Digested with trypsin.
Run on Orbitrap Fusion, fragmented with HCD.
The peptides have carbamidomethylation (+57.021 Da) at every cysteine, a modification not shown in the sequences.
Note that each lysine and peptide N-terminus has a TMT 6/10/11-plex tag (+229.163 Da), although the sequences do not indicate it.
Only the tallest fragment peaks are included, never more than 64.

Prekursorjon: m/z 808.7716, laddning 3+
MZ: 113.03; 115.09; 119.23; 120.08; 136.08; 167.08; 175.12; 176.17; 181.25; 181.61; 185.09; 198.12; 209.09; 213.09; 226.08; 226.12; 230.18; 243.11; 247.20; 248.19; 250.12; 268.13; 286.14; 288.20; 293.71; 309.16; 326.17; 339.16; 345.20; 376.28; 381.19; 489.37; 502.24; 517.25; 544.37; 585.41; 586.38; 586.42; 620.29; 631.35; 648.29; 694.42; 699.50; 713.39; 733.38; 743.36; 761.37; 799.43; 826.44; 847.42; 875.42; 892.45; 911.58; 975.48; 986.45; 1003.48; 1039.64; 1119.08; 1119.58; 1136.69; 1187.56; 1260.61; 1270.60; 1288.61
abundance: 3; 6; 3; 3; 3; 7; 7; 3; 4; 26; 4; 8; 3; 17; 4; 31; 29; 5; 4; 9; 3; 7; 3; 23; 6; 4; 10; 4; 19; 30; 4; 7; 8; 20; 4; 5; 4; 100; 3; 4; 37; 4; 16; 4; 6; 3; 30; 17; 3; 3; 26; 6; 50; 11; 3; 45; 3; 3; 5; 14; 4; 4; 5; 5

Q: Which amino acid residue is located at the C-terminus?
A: Lysine, K.

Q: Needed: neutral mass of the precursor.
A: Multiplying (m/z − 1.00728) by 3 gives a neutral mass of 2423.293 Da.

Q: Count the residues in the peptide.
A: Number of residues: 18.

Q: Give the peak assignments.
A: 376.28 y1 +K | 489.37 y2 +L | 586.42 y3 +P | 293.71 y3^2+ | 699.50 y4 +I | 911.58 y6 +PD | 1039.64 y7 +Q | 1136.69 y8 +P | 345.20 b1 +N[Deamidated] | 517.25 b3 +GD | 648.29 b4 +M | 761.37 b5 +L | 875.42 b6 +N | 1003.48 b7 +Q | 1187.56 b9 +PS | 1288.61 b10 +T | 743.36 b5-H2O | 986.45 b7-NH3 | 1270.60 b10-H2O | 620.29 a4 | 733.38 a5 | 847.42 a6 | 975.48 a7 | 1260.61 a10 | 167.08 internal PS-H2O | 185.09 internal PS | 198.12 internal QP-CO | 213.09 internal PD | 226.12 internal QP | 243.11 internal NQ | 268.13 internal PST-H2O | 286.14 internal PST | 326.17 internal PDI

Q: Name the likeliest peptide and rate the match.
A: N[Deamidated]GDMLNQPSTPQPDIPLK
How sure: 0.99
Not ruled out: nothing close

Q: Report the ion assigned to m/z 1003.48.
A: Identity of m/z 1003.48: b7 - the first 7 residues (NGDMLNQ), charge 1+.

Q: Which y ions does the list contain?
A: y1, y2, y3, y4, y6, y7 and y8.

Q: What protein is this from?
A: Uncharacterized protein YhhA (yhhA, P0ADX7), residues 125 to 142.

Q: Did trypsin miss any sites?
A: There are none.